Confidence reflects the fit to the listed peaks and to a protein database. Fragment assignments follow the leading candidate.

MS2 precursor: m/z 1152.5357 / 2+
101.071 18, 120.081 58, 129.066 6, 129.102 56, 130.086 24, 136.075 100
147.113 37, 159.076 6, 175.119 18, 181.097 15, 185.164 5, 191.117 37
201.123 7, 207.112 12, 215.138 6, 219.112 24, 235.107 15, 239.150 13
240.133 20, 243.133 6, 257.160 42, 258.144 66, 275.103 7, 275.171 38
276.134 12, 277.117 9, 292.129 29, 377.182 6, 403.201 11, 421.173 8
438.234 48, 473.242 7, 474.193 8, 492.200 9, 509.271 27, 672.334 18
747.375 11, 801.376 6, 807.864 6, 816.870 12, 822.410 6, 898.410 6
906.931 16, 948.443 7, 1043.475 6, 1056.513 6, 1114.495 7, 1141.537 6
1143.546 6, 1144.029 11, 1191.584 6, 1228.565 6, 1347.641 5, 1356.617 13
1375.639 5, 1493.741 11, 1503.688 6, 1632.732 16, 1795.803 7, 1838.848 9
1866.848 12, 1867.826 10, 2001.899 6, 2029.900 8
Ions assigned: {"y1 +K": 147.113, "y2 +Q": 275.171, "y3 +Y": 438.234, "y4 +A": 509.271, "y5 +Y": 672.334, "y6 +E": 801.376, "y7 +F": 948.443, "y11": 1493.741, "y11(2+)": 747.375, "y14(2+) +FGD": 906.931, "y17(2+) +GTD": 1043.475, "b2 +AF": 219.112, "b3 +G": 276.134, "b4 +T": 377.182, "b10": 1114.495, "b12 +LE": 1356.617, "b13 +F": 1503.688, "b14 +E": 1632.732, "b14(2+)": 816.870, "b15 +Y": 1795.803, "b16 +A": 1866.848, "b17 +Y": 2029.900, "y1-18": 129.102, "y1-17": 130.086, "y2-18": 257.160, "y2-17": 258.144, "b5-18": 474.193, "b14-18(2+)": 807.864, "a2": 191.117, "a16": 1838.848, "a17": 2001.899, "prec-17(2+)": 1144.029, "int. GT": 159.076, "int. YA-28": 207.112, "int. LE-28": 215.138, "int. YA": 235.107, "int. LE": 243.133, "int. EF": 277.117, "int. YQ": 292.129, "int. FGTD": 421.173, "imm(Q)": 101.071, "imm(F)": 120.081, "imm(Y)": 136.075}
What it could be:
- AFGTDFGDFRLEFEYAYQK | 99%
Precursor mass error: +1.5 ppm; Backbone bonds with an ion: 13 of 18; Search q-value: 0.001; Measured neutral mass: 2303.057 Da; Order not shown by the fragments: A1-F2, F6-D8, F9-R10, L11-E12

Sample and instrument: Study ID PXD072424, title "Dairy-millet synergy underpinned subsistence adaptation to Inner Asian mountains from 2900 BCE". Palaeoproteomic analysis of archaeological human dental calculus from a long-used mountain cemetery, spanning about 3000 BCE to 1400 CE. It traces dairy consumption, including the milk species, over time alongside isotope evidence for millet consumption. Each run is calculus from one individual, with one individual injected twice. Conditions of this sample: organism: Homo sapiens; material: dental calculus; extract: EDTA demineralization, FASP tryptic digest. Digested with trypsin. Instrument for these spectra: Q Exactive HF.